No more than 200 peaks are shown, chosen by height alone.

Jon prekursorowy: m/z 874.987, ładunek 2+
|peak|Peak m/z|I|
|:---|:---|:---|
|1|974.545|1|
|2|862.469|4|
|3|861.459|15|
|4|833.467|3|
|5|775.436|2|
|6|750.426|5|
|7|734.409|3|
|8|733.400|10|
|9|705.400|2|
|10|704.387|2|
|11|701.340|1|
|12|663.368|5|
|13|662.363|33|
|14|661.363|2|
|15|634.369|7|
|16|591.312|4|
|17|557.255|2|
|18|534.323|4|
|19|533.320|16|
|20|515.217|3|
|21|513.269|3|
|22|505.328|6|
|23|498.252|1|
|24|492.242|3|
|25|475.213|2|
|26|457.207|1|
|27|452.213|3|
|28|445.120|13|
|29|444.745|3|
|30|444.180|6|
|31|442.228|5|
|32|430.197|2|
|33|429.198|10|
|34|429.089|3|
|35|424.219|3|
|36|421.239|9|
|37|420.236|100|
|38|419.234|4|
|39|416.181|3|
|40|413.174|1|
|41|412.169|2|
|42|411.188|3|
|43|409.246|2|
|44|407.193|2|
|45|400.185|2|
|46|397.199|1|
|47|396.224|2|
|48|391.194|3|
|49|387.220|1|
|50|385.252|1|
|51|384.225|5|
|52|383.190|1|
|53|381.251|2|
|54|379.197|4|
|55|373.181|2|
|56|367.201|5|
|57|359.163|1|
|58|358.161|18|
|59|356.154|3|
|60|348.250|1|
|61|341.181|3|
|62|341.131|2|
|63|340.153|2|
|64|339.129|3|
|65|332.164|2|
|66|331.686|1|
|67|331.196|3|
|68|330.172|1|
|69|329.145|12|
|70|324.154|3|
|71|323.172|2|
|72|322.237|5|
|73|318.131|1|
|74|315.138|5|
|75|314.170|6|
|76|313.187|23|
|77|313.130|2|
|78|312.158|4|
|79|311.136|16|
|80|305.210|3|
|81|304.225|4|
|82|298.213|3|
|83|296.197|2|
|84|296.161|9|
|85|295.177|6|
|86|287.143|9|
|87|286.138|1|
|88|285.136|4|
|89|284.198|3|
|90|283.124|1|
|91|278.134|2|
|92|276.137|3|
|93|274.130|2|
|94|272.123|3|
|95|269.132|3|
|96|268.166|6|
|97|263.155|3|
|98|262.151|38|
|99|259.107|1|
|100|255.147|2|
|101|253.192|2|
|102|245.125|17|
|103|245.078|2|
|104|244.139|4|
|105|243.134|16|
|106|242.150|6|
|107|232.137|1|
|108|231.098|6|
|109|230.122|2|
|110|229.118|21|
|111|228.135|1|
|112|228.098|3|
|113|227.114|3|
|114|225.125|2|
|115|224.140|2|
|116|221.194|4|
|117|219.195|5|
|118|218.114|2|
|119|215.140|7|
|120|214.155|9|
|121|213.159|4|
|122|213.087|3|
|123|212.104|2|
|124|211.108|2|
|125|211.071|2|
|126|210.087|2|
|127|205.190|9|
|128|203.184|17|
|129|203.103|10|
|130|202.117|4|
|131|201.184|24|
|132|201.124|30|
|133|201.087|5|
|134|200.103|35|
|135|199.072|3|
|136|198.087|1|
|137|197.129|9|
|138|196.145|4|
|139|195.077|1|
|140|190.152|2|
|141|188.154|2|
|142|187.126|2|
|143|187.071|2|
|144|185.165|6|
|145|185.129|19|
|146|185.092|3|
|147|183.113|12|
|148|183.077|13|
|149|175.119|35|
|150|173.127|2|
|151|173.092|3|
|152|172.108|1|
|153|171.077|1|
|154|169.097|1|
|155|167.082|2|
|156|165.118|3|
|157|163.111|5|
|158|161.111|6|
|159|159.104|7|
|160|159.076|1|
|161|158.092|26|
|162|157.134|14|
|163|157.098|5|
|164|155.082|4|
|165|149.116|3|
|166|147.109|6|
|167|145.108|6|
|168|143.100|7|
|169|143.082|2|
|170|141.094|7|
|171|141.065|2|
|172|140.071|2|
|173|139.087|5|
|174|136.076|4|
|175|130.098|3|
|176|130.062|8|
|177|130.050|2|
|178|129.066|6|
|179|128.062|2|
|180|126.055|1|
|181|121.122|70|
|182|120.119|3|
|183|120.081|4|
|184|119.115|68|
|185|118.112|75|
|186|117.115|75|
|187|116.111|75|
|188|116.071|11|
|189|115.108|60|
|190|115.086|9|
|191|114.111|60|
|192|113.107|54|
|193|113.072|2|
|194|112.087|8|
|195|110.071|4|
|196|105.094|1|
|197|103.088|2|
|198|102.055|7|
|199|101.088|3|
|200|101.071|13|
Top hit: [iTRAQ8plex]-DLEAQIAIVTESR
Probability correct: 0.99
Modified residues: an iTRAQ 8-plex tag on the N-terminus | Matched intensity: 60% | Protein: CDP-diacylglycerol--glycerol-3-phosphate 3-phosphatidyltransferase (Pgs1, A6HL41) | Precursor neutral mass: 1747.959 Da | Order not shown by the fragments: none
Assigned peaks:
- 101.071: imm Q
- 102.055: imm E
- 112.087: imm R-NH3
- 113.107: reporter
- 114.111: reporter
- 115.108: reporter
- 116.111: reporter
- 117.115: reporter
- 118.112: reporter
- 119.115: reporter
- 120.119: reporter
- 121.122: reporter
- 158.092: y1-NH3
- 175.119: y1
- 244.139: y2-H2O
- 245.125: y2-NH3
- 262.151: y2
- 263.155: y2 isotope
- 284.198: internal-AIV
- 296.161: internal-LEA-H2O
- 298.213: internal-IAI
- 305.210: whole tag
- 311.136: internal-EAQ-H2O
- 313.187: internal-AQI
- 314.170: internal-LEA
- 318.131: internal-TES
- 329.145: internal-EAQ
- 373.181: y3-H2O
- 384.225: internal-AQIA
- 391.194: y3
- 420.236: b1
- 421.239: b1 isotope
- 442.228: internal-LEAQ
- 475.213: y4-NH3
- 492.242: y4
- 505.328: a2
- 533.320: b2
- 534.323: b2 isotope
- 591.312: y5
- 634.369: a3
- 662.363: b3
- 663.368: b3 isotope
- 704.387: y6
- 705.400: a4
- 733.400: b4
- 734.409: b4 isotope
- 775.436: y7
- 833.467: a5
- 861.459: b5
- 862.469: b5 isotope
- 974.545: b6

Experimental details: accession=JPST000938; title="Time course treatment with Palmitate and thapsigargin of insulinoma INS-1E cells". Taxonomy: Rattus rattus. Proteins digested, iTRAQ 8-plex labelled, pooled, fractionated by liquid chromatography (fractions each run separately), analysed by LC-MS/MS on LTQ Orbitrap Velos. The sample: material: INS-1E insulinoma cells; strain: INS-1E. For digestion, trypsin was used. Instrument: LTQ Orbitrap Velos (fragmentation by HCD).